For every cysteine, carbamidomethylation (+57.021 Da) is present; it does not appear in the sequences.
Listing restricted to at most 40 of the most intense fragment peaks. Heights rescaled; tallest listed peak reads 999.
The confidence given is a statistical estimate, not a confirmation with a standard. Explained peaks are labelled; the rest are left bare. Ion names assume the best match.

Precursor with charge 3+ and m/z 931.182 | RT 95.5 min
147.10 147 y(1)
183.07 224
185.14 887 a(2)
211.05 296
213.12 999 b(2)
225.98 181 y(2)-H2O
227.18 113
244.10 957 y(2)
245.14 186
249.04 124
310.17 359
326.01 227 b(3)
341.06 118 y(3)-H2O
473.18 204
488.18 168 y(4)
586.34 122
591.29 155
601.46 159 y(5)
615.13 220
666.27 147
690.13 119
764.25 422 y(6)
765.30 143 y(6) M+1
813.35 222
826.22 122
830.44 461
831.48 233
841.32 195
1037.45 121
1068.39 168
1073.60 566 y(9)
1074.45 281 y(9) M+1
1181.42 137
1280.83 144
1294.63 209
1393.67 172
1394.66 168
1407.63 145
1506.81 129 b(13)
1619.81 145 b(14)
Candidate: IVLLNESFHPLNELVPLVYIEDPK
P(correct): 90%
Modifications: none
Chemical formula: C132H207N29O37
Explained intensity: 54%
Backbone bonds with an ion: 10 of 23
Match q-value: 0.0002
Measured neutral mass: 2790.524 Da
Residues the ladder does not order: I1-V2, L4-E13, P16-V18, E21-D22

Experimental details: Digestion was done with trypsin. The method of fragmentation was HCD. MS2 resolution: low (0.5 m/z tolerance).